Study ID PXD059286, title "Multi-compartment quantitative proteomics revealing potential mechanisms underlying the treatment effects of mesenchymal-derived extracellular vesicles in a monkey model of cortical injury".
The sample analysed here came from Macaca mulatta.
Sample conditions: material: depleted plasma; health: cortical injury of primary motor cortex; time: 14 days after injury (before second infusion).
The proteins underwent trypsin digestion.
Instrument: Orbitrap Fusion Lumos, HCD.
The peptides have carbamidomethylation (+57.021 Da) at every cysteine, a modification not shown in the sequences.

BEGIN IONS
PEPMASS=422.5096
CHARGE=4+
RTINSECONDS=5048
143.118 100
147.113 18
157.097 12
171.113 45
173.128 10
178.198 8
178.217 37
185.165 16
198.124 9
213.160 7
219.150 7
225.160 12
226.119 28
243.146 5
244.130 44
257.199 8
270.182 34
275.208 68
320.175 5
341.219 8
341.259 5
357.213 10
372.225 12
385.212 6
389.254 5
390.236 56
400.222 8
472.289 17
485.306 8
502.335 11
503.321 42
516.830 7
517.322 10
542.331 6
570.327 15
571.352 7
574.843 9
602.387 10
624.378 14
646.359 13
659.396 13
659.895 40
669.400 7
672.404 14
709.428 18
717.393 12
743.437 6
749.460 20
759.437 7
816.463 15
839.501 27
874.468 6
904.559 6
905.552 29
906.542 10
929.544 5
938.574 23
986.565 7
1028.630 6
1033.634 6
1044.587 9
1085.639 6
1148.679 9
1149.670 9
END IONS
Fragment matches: y1+ (147.11), y2+ (275.21), y3+ (390.24), y4+ (503.32), y5+ (602.39), y6+ (749.46), y8+ (905.55), y9+ (1033.63), y9++ (517.32), y10+ (1148.68), y10++ (574.84), y11++ (624.38), y12++ (659.90), y13++ (709.43), b2+ (157.10), b3+ (270.18), b9+ (839.50), b10+ (938.57), b11+ (1085.64), y2-H2O+ (257.20), y3-H2O+ (372.23), y4-H2O+ (485.31), int GL-CO (143.12), int GL (171.11), int LV-CO (185.17), int LV (213.16), int DK (244.13), int GLVA (341.22), int LN[Deamidated]K (357.21), int VAVD (385.21), int VDKG (400.22)
Rank 1: VGLVAVDKGVFVLN[Deamidated]KK
Confidence: almost certain
Modified residues: deamidation on N14
Share of listed intensity explained: 68%
Bond coverage: 14 of 15
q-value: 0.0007
Measured neutral mass: 1686.009 Da